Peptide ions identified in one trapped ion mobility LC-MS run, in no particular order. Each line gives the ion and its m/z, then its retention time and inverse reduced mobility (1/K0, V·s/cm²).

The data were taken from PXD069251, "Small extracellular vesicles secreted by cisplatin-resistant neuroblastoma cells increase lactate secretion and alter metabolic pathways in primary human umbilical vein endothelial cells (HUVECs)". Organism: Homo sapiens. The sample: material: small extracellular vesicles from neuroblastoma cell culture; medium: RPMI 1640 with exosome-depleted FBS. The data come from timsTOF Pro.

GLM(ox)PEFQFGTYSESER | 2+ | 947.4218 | 36.9 min | 1.085
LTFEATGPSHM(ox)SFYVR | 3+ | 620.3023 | 29.6 min | 0.837
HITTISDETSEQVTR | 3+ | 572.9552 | 17.0 min | 0.877
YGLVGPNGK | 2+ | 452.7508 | 16.4 min | 0.795
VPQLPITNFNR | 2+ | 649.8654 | 35.6 min | 0.925
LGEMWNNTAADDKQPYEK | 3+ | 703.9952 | 23.7 min | 0.901
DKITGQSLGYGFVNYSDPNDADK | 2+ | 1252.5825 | 34.3 min | 1.285
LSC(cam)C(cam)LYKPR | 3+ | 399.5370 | 14.7 min | 0.736
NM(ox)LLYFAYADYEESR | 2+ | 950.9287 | 43.6 min | 1.148
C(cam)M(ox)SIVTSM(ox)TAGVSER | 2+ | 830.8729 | 18.7 min | 1.023
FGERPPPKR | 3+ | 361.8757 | 8.9 min | 0.697
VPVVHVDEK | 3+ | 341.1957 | 13.7 min | 0.720
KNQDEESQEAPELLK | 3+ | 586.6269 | 18.6 min | 0.901
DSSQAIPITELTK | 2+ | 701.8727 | 34.3 min | 0.968
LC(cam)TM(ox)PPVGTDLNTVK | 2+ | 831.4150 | 27.6 min | 1.044
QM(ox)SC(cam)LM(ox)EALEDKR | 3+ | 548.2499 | 19.0 min | 0.836
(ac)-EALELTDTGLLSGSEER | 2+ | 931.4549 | 45.0 min | 1.119
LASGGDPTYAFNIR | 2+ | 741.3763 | 32.2 min | 0.994
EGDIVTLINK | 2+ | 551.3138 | 31.0 min | 0.862
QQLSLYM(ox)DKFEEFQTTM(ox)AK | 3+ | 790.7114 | 33.4 min | 0.973
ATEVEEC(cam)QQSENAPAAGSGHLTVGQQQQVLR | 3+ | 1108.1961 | 23.7 min | 1.048
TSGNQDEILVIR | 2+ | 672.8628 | 29.3 min | 0.930
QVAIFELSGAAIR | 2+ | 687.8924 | 42.5 min | 0.962
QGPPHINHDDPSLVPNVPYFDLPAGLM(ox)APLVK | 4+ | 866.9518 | 50.4 min | 0.991
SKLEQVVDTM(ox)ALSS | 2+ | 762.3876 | 28.6 min | 1.012
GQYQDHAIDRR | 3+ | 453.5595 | 9.1 min | 0.734
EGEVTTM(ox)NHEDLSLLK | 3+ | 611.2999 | 25.3 min | 0.843
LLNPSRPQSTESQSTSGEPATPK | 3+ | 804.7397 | 16.3 min | 0.965
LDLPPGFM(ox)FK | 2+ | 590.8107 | 41.7 min | 0.896